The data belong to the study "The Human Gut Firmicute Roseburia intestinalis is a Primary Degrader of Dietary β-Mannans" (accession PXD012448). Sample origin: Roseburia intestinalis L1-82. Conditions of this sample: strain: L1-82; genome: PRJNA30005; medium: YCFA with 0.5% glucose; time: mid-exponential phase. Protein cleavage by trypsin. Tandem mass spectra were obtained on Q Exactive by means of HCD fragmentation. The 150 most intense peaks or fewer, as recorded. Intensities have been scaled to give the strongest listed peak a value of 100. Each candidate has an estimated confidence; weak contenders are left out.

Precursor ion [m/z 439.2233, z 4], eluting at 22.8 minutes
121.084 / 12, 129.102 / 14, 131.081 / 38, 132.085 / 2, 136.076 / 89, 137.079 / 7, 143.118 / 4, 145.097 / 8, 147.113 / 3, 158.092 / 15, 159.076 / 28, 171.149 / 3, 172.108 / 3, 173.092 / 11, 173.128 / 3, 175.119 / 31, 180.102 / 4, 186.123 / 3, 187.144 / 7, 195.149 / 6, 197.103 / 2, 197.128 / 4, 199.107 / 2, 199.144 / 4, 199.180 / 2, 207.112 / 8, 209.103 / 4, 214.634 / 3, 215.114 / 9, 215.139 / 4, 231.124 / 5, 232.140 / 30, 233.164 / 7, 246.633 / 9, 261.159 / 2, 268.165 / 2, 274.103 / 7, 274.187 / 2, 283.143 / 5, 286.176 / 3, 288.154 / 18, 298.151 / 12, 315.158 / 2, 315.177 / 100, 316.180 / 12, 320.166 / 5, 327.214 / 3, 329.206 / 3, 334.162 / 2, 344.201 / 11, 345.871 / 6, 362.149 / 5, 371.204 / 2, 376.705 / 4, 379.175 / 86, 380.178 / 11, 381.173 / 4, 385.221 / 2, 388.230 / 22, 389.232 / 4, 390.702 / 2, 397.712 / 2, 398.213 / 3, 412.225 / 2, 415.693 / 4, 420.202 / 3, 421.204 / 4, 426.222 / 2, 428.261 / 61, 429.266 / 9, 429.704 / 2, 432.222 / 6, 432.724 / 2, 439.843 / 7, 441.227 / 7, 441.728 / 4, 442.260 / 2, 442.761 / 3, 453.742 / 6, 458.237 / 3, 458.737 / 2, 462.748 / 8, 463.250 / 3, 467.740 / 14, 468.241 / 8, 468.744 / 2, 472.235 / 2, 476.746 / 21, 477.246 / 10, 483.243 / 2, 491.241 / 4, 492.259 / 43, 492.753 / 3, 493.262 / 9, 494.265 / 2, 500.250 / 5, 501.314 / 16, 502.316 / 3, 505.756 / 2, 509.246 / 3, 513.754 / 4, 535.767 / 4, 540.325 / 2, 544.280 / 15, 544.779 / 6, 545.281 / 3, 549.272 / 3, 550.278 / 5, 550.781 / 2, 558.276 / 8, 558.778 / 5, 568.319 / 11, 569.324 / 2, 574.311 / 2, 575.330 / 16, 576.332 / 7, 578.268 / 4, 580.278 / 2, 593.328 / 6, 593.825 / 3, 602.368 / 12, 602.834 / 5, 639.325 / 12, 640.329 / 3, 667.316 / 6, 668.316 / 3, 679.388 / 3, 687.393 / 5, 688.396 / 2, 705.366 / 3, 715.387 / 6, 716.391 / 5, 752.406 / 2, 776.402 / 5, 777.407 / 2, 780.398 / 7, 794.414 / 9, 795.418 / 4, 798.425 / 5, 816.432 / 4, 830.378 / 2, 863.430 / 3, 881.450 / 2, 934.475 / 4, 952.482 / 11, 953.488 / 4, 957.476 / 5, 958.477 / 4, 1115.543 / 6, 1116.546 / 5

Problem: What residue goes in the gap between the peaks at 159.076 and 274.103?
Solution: They sit 115.027 apart, and that matches aspartate (D) (residue mass 115.027).

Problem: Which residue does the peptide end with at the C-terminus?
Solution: Arginine (R)

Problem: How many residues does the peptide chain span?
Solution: 16 residues.

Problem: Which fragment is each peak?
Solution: 175.119 (y1 +R) | 232.140 (y2 +G) | 379.175 (y3 +M[+15.9949]) | 492.259 (y4 +I) | 246.633 (y4²⁺) | 639.325 (y5 +F) | 320.166 (y5²⁺) | 544.280 (y9²⁺) | 159.076 (b2 +SA) | 274.103 (b3 +D) | 667.316 (b7) | 334.162 (b7²⁺) | 780.398 (b8 +I) | 390.702 (b8²⁺) | 881.450 (b9 +T) | 441.227 (b9²⁺) | 952.482 (b10 +A) | 476.746 (b10²⁺) | 1115.543 (b11 +Y) | 558.276 (b11²⁺) | 158.092 (y1-NH3) | 215.114 (y2-NH3) | 315.177 (y3-CH4SO) | 362.149 (y3-NH3) | 428.261 (y4-CH4SO) | 214.634 (y4-CH4SO²⁺) | 575.330 (y5-CH4SO) | 535.767 (y9-NH3²⁺) | 578.268 (b6-H2O) | 863.430 (b9-H2O) | 432.222 (b9-H2O²⁺) | 934.475 (b10-H2O) | 467.740 (b10-H2O²⁺) | 549.272 (b11-H2O²⁺) | 131.081 (a2) | 752.406 (a8) | 145.097 (TA-CO internal) | 173.092 (TA internal) | 186.123 (GK internal) | 187.144 (IT-CO internal) | 197.128 (IT-H2O internal) | 209.103 (HA internal) | 215.139 (IT internal) | 233.164 (FI-CO internal) | 261.159 (FI internal) | 268.165 (AIT-H2O internal) | 286.176 (AIT internal) | 136.076 (imm Y) | 132.085 (a2 13C) | 137.079 (imm Y 13C) | 316.180 (y3-CH4SO 13C) | 380.178 (y3 13C) | 429.266 (y4-CH4SO 13C) | 432.724 (b9-H2O²⁺ 13C) | 441.728 (b9²⁺ 13C) | 468.241 (b10-H2O²⁺ 13C) | 468.744 (b10-H2O²⁺ 13C2) | 477.246 (b10²⁺ 13C) | 493.262 (y4 13C) | 494.265 (y4 13C2) | 544.779 (y9²⁺ 13C) | 545.281 (y9²⁺ 13C2) | 558.778 (b11²⁺ 13C) | 576.332 (y5-CH4SO 13C) | 640.329 (y5 13C) | 668.316 (b7 13C) | 953.488 (b10 13C) | 1116.546 (b11 13C)

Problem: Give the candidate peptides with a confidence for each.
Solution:
1) SADGKHAITAYFIM[+15.9949]GR, 99%
Probable co-eluting peptide: LGRPSGFTINVR/3 at m/z 439.59, with 274.187 (y2) | 327.214 (b3) | 388.230 (y3) | 501.314 (y4) | 568.319 (b6) | 715.387 (b7) | 816.432 (b8)